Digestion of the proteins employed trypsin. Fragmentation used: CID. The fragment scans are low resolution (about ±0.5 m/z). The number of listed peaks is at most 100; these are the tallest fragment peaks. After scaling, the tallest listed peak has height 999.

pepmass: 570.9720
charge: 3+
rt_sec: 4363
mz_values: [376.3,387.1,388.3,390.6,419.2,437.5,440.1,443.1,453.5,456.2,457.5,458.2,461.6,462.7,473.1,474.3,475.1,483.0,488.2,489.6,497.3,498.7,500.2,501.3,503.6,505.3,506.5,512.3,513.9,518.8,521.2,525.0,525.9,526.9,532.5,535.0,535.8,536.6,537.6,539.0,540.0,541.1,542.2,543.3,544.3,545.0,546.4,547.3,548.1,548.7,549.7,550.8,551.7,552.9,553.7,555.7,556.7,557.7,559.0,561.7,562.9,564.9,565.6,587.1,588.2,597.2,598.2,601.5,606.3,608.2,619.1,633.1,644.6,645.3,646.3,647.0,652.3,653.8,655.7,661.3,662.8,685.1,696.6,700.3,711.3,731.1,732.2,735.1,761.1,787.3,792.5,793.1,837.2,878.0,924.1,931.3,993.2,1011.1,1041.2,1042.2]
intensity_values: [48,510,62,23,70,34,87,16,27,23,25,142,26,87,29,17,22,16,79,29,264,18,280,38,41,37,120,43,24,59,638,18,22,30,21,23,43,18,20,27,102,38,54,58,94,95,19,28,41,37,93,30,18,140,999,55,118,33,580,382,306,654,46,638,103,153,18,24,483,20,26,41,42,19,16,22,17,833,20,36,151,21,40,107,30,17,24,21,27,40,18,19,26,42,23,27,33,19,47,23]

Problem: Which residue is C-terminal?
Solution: Arginine (R)

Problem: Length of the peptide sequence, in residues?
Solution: The peptide has 13 residues.

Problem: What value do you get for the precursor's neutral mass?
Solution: By the relation M = (m/z − 1.00728) × 3, M is 1709.894 Da.

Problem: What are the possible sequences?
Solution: [TMT6plex]-FQQFGSSLSLPDR (0.99)

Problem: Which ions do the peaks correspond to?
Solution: y3 387.1; y4 500.2; y5 587.1; y6 700.3; y7 787.3; y10^2 540.0; b2 505.3; b6^2 462.7; b7^2 506.5; b9^2 606.3; b10^2 662.8; b7-18^2 497.3; b8-18^2 553.7; b9-18^2 597.2; b10-18^2 653.8; precursor-18^3 564.9; y3 13C 388.3; y4 13C 501.3; y5 13C 588.2

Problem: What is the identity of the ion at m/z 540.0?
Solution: The peak at m/z 540.0 belongs to y10^2, i.e. the last 10 residues (FGSSLSLPDR), charge 2+.

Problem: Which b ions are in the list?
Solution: b2, b6, b7, b9 and b10.

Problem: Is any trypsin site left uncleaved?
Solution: It has none.

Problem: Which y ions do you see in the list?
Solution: y3, y4, y5, y6, y7 and y10.